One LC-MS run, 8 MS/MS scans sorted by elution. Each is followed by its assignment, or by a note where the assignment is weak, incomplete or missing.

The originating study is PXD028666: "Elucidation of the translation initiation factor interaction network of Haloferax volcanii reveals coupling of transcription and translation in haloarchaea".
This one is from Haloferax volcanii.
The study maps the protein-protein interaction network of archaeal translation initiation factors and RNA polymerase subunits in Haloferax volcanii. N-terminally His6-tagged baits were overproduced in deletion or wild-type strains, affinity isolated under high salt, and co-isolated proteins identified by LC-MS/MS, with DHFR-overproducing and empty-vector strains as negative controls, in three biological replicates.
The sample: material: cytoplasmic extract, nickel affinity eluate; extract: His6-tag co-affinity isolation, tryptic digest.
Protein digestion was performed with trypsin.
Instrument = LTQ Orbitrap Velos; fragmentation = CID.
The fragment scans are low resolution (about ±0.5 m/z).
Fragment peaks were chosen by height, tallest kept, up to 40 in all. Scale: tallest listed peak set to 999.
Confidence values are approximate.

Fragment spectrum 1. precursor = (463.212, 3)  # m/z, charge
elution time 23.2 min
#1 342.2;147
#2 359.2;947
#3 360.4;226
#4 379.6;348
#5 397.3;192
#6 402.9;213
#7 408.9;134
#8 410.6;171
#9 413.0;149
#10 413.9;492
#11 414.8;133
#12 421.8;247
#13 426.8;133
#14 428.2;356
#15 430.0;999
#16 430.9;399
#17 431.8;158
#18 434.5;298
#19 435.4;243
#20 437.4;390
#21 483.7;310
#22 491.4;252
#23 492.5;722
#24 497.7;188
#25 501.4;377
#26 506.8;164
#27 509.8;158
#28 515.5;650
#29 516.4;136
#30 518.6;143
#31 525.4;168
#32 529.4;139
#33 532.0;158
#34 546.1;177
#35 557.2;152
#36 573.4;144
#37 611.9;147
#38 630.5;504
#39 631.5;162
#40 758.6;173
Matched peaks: none made
Proposed sequence: unassigned

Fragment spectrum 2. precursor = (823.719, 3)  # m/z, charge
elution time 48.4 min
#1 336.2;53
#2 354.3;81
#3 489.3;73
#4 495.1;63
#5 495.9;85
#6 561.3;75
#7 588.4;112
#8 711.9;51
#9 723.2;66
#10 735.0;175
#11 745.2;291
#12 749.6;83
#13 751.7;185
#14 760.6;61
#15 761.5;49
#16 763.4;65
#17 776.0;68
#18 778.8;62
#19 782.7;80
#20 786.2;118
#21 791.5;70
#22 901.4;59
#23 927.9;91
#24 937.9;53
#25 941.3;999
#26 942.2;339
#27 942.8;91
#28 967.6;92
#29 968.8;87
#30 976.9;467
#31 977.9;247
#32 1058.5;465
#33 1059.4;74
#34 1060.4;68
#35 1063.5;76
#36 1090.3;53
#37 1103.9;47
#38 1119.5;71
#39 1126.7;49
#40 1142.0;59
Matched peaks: 760.6 (y7), 735.0 (y13²⁺), 941.3 (y17²⁺), 976.9 (y18²⁺), 1058.5 (y19²⁺), 1126.7 (y20²⁺), 751.7 (y20³⁺), 354.3 (b3), 588.4 (b5), 967.6 (y18-H2O²⁺)
Proposed sequence: SEHYAPVSEHLDDVEAARTEGR picked at isotope +1
P(correct): 90%
Formula: C103H158N32O39; Theoretical neutral mass: 2467.1364 Da; Backbone bonds with an ion: 6 of 21; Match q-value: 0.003

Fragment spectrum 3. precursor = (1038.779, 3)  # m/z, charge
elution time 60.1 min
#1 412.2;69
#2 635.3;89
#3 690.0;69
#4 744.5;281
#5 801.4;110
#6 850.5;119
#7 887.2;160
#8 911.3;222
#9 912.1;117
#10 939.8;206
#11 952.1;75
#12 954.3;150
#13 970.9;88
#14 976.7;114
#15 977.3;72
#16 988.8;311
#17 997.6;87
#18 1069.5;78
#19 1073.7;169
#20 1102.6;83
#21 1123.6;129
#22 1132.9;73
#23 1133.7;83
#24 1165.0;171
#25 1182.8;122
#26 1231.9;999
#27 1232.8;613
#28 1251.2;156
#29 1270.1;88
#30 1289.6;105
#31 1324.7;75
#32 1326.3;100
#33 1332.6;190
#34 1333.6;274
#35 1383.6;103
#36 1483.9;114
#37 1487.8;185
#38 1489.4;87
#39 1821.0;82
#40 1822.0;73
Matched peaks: 635.3 (y7), 1182.8 (y12), 1487.8 (y15), 744.5 (y15²⁺), 801.4 (y16²⁺), 1821.0 (y18), 911.3 (y18²⁺), 1132.9 (y23²⁺), 1231.9 (y25²⁺), 1383.6 (y28²⁺), 970.9 (y30³⁺), 1483.9 (y31²⁺), 850.5 (b9), 1123.6 (y23-H2O²⁺), 1332.6 (b15-H2O or y27²⁺), 1822.0 (y18 M+1)
Proposed sequence: FGGSTSDPTAEAGDGYLPAHDSSEETSAGSGR picked at isotope +1
P(correct): 90%
Formula: C127H189N37O55; Theoretical neutral mass: 3112.3130 Da; Backbone bonds with an ion: 10 of 31; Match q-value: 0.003

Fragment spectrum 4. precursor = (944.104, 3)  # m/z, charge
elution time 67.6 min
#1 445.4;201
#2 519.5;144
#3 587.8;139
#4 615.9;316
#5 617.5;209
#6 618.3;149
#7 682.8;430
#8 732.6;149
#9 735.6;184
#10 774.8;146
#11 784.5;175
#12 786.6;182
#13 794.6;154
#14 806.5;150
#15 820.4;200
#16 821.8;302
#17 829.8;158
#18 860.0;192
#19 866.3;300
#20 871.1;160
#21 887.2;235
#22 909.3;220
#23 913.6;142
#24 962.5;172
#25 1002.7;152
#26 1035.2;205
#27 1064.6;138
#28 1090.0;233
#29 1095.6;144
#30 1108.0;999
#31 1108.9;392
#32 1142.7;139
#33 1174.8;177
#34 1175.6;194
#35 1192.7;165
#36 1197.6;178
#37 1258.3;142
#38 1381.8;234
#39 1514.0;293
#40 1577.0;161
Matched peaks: none made
Proposed sequence: unassigned

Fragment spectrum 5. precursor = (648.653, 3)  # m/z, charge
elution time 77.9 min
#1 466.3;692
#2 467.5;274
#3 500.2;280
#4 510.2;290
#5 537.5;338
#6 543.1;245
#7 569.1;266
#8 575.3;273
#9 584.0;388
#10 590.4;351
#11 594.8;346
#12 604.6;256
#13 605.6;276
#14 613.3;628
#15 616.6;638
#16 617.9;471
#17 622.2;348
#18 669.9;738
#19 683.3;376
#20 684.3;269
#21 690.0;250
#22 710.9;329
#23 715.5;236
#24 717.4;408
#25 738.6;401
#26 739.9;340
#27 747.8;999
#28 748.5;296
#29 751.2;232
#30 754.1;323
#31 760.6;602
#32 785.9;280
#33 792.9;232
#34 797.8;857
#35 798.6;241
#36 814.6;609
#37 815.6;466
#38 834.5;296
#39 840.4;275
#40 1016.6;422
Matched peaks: 466.3 (y4), 537.5 (y5), 814.6 (y7), 613.3 (y12²⁺), 1016.6 (b10), 500.2 (y9²⁺ or b10-H2O²⁺), 467.5 (y4 M+1)
Proposed sequence: MDDSLRAGVAIYNAGAYR picked at isotope +1
P(correct): 40%
Competing matches: other 60%

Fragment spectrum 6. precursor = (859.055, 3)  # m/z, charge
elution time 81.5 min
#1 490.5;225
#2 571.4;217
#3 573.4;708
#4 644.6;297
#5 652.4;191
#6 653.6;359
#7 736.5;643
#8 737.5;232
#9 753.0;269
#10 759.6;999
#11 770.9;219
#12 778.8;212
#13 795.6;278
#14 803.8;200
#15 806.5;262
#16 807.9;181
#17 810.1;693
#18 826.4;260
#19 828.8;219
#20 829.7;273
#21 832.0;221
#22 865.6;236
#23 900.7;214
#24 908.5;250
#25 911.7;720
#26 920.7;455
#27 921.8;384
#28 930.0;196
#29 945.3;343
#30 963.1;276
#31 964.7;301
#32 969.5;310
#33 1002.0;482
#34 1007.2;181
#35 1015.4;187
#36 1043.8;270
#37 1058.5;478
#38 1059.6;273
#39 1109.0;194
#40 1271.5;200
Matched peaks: 573.4 (y5), 736.5 (y6), 865.6 (y7), 964.7 (y8), 653.6 (y11²⁺), 759.6 (y13²⁺), 810.1 (y14²⁺), 1058.5 (b9), 806.5 (b14²⁺), 920.7 (b16²⁺), 1002.0 (b17²⁺), 644.6 (y11-H2O²⁺), 911.7 (b16-H2O²⁺), 737.5 (y6 M+1), 1059.6 (b9 M+1)
Proposed sequence: TEPTHDEFTPDPDEVEYPSTLR
P(correct): 90%
Formula: C112H163N27O43; Theoretical neutral mass: 2574.1398 Da; Backbone bonds with an ion: 7 of 21; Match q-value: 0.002

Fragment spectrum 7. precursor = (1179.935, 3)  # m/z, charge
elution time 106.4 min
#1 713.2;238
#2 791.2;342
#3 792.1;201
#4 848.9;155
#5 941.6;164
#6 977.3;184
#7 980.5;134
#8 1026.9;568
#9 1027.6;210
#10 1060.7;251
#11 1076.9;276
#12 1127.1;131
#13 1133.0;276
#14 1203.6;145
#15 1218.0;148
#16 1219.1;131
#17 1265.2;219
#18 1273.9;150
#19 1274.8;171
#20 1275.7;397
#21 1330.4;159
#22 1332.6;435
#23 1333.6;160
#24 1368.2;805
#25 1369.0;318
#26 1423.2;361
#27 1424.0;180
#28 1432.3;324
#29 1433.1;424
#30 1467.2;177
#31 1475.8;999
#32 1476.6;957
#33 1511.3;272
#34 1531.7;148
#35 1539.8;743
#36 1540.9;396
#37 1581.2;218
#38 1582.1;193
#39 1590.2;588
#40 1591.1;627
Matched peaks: 848.9 (y15²⁺), 977.3 (y18²⁺), 1076.9 (y20²⁺), 1133.0 (y21²⁺), 1218.0 (y23²⁺), 1332.6 (y25²⁺), 1368.2 (y26²⁺), 1432.3 (y27²⁺), 1475.8 (y28²⁺), 1511.3 (y29²⁺), 1539.8 (y30²⁺), 1026.9 (y19²⁺ or y30³⁺), 1060.7 (y31³⁺ or b31³⁺), 1581.2 (b31-H2O²⁺ or y31-H2O²⁺), 1590.2 (y31²⁺ or b31²⁺)
Proposed sequence: NMITGASQADNAVLVVAADDGVAPQ(+0.98)TREHVFLAR
P(correct): 80%
Competing matches: other 20%

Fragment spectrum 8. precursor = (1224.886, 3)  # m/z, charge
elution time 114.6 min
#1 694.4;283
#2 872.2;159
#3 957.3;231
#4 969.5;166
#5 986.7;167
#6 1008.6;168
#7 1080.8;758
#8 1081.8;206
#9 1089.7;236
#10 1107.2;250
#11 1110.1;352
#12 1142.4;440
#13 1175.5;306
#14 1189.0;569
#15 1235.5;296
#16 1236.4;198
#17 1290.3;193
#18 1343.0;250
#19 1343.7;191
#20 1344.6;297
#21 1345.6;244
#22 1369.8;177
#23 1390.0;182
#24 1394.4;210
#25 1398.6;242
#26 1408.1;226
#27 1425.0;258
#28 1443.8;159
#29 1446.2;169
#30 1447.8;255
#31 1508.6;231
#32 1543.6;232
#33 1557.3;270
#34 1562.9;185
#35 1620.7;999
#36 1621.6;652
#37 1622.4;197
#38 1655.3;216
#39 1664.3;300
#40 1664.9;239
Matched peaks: 694.4 (y5), 1107.2 (y19²⁺), 1142.4 (y20²⁺), 1235.5 (y22²⁺), 1343.7 (y24²⁺), 1408.1 (y25²⁺), 1443.8 (y26²⁺), 1508.6 (y27²⁺), 1543.6 (y28²⁺), 1620.7 (y30²⁺), 1080.8 (y30³⁺), 1664.3 (y31²⁺), 1110.1 (y31³⁺), 1655.3 (y31-H2O²⁺)
Proposed sequence: TGSVSPGAEAETDADAGDDDLLVDDVFAQ(+0.98)DYPMRK picked at isotope +1
P(correct): 85%
Competing matches: other 15%
Formula: C154H235N39O63S; Theoretical neutral mass: 3670.6105 Da; Backbone bonds with an ion: 11 of 34